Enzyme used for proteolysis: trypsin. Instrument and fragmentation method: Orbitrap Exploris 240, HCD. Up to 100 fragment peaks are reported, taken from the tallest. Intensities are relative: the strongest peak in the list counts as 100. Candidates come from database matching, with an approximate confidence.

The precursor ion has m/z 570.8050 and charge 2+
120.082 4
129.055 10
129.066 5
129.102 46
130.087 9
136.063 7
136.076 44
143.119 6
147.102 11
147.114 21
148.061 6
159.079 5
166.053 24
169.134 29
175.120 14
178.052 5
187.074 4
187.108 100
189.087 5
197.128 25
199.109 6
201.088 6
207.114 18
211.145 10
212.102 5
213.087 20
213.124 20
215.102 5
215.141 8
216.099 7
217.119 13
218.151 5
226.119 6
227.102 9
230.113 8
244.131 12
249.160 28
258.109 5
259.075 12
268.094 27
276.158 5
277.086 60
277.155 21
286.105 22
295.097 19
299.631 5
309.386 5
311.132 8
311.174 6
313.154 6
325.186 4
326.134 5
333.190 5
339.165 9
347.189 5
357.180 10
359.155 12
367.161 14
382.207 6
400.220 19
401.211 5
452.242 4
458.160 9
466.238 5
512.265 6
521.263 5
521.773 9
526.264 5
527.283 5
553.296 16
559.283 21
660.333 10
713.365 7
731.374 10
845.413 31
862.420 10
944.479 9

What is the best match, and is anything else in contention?
VPVNATPESAR
Probability correct: 99%
Runners-up: none found

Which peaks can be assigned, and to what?
mz,ion
175.120,y1
333.190,y3
559.283,y5
660.333,y6
731.374,y7
845.413,y8
944.479,y9
521.263,y10 2+
197.128,b2
713.365,y7-H2O
357.180,y7-H2O 2+
512.265,y10-H2O 2+
169.134,a2

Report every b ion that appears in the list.
b2.